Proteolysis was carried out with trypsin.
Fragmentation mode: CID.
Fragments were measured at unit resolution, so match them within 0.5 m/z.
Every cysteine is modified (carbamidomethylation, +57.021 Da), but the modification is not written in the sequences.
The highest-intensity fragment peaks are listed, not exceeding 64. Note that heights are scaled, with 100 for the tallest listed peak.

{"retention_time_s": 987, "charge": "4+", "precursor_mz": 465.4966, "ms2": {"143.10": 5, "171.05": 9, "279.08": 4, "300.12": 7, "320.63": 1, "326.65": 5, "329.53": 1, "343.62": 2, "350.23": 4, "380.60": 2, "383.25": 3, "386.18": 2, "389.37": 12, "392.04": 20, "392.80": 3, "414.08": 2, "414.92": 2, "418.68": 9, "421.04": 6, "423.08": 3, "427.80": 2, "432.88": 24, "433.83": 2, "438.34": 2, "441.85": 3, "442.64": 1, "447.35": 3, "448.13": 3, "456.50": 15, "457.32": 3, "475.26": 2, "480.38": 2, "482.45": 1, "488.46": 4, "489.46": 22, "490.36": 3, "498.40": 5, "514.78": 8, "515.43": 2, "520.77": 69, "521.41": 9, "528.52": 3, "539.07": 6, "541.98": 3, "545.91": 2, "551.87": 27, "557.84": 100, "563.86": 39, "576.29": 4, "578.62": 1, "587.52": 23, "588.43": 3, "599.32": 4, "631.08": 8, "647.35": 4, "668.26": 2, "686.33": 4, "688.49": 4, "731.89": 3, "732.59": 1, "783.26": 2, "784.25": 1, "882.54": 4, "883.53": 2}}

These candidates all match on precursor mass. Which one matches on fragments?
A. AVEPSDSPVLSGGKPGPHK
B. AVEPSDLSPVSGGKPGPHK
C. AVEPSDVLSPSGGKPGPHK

It's A: AVEPSDSPVLSGGKPGPHK. b and y ions matched to peaks: 21 for A, 15 for B and 14 for C.

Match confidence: 99%
Interpreted peaks:
  171.05 b(2)
  300.12 b(3)
  389.37 y(8)++
  392.04 y(12)+++ or b(8)++
  432.88 y(9)++ or b(9)-H2O++
  441.85 b(9)++
  489.46 y(10)++ or b(10)-H2O++
  498.40 b(10)++
  514.78 y(16)-H2O+++
  520.77 y(16)+++
  539.07 y(11)++
  541.98 b(11)++
  557.84 y(17)-H2O+++
  563.86 y(17)+++
  587.52 y(12)++
  599.32 b(6)
  631.08 y(13)++
  686.33 b(7)
  688.49 y(14)++
  731.89 y(15)++
  882.54 b(9)
  883.53 b(9) 13C